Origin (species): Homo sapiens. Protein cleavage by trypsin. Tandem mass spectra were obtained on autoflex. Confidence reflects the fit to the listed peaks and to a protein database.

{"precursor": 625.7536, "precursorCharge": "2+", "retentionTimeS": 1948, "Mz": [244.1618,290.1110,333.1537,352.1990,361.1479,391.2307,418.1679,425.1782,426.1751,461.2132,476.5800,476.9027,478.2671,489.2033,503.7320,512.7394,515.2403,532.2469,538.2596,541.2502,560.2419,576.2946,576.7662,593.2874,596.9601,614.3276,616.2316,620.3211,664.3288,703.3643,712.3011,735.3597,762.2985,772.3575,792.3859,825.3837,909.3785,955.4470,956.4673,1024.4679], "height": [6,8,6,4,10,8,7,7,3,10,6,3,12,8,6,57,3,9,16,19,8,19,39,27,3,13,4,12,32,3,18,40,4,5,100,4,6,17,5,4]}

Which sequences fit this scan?
1) AGS(+79.97)YGAADSFPK	confident, 99%

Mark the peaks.
244.1618 → y2
361.1479 → b4-98
391.2307 → y3
418.1679 → b5-98
478.2671 → y4
489.2033 → b6-98
512.7394 → y10-98^2
541.2502 → y11-98^2
560.2419 → b7-98
576.7662 → parent-98^2
593.2874 → y5
664.3288 → y6
735.3597 → y7
762.2985 → b9-98
792.3859 → y8
909.3785 → b10-98
955.4470 → y9
1024.4679 → y10-98

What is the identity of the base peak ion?
Identity of m/z 792.3859: y8 - the last 8 residues (GAADSFPK), charge 1+.

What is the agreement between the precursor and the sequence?
The calculated value is m/z 625.7581, and the resulting error is -7.2 ppm.

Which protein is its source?
Ras-related GTP-binding protein C (RRAGC, Q9HB90), residues 13 to 24.

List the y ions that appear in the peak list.
y2, y3, y4, y5, y6, y7, y8 and y9.